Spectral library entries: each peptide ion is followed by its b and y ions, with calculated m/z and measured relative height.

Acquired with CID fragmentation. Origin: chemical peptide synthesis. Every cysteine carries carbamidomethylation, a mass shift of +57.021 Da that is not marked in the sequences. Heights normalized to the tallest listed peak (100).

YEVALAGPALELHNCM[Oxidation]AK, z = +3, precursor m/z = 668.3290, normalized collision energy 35
218.150 1 y2
263.112 1 y4 2+
293.113 20 b2
365.185 1 y3
388.663 1 y6 2+
392.182 10 b3
445.205 1 y7 2+
463.219 7 b4
525.216 1 y4
566.268 1 y9 2+
576.303 12 b5
639.259 3 y5
647.340 28 b6
650.313 24 y11 2+
678.824 64 y12 2+
704.361 4 b7
714.342 77 y13 2+
770.884 45 y14 2+
776.318 2 y6
801.414 1 b8
806.403 64 y15 2+
855.937 100 y16 2+
872.451 1 b9
889.402 2 y7
893.419 1 b16 2+
920.458 4 y17 2+
928.937 1 b17 2+
985.535 1 b10
1018.444 1 y8
1114.578 1 b11
1131.529 1 y9
1202.566 1 y10
1299.618 1 y11

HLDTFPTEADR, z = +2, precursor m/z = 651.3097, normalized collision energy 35
251.150 29 b2
290.146 1 y2
361.183 3 y3
366.177 8 b3
406.701 1 b7 2+
467.225 5 b4
471.222 1 b8 2+
490.226 1 y4
506.740 1 b9 2+
526.238 1 y9 2+
564.254 1 b10 2+
582.780 1 y10 2+
591.273 1 y5
614.293 20 b5
688.326 45 y6
711.346 1 b6
812.394 1 b7
835.394 16 y7
936.442 30 y8
941.436 4 b8
1012.473 1 b9
1051.469 100 y9
1127.500 9 b10
1164.553 17 y10

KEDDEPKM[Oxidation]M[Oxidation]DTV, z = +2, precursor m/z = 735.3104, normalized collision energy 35
219.134 1 y2
258.145 5 b2
334.161 1 y3
373.172 20 b3
378.667 1 y6 2+
427.193 1 y7 2+
481.196 5 y4
488.199 69 b4
491.715 1 y8 2+
495.216 1 b8 2+
568.734 6 b9 2+
606.742 1 y10 2+
617.241 81 b5
626.247 88 b10 2+
628.232 16 y5
671.263 68 y11 2+
676.771 40 b11 2+
714.294 4 b6
756.327 6 y6
842.389 27 b7
853.379 100 y7
982.422 44 y8
989.424 6 b8
1097.449 21 y9
1136.460 2 b9
1212.476 12 y10
1251.487 4 b10
1341.518 12 y11
1352.534 1 b11

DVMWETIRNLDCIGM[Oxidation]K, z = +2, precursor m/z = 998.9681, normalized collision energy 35
294.148 1 y2
346.143 2 b3
351.170 6 y3
464.254 3 y4
516.253 6 b8 2+
532.222 4 b4
573.274 1 b9 2+
618.315 4 y10 2+
624.284 27 y5
661.265 4 b5
668.839 4 y11 2+
687.330 4 b11 2+
733.361 2 y12 2+
739.311 10 y6
762.313 4 b6
767.345 2 b12 2+
823.887 1 b13 2+
826.400 8 y13 2+
852.395 12 y7
852.398 12 b14 2+
875.397 6 b7
891.920 8 y14 2+
925.915 6 b15 2+
941.455 22 y15 2+
1031.498 9 b8
1122.539 7 y9
1145.541 5 b9
1235.624 4 y10
1258.625 21 b10
1336.671 6 y11
1373.652 100 b11
1465.714 5 y12
1533.682 9 b12
1646.766 33 b13
1651.793 2 y13
1703.788 7 b14
1850.823 3 b15

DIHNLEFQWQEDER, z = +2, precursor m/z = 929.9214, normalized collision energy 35
304.162 17 y2
366.177 15 b3
419.188 6 y3
435.211 1 b7 2+
480.220 22 b4
495.717 1 y7 2+
499.241 1 b8 2+
548.231 14 y4
569.252 1 y8 2+
593.304 26 b5
633.773 1 y9 2+
656.309 1 b10 2+
676.290 20 y5
690.315 1 y10 2+
720.831 1 b11 2+
722.347 31 b6
747.336 1 y11 2+
778.344 1 b12 2+
815.866 100 y12 2+
862.369 50 y6
869.415 25 b7
872.408 61 y13 2+
990.428 30 y7
997.474 30 b8
1137.496 71 y8
1183.553 17 b9
1266.539 62 y9
1311.612 14 b10
1379.623 35 y10
1440.654 8 b11
1493.666 46 y11
1555.681 21 b12
1630.724 1 y12
1684.724 5 b13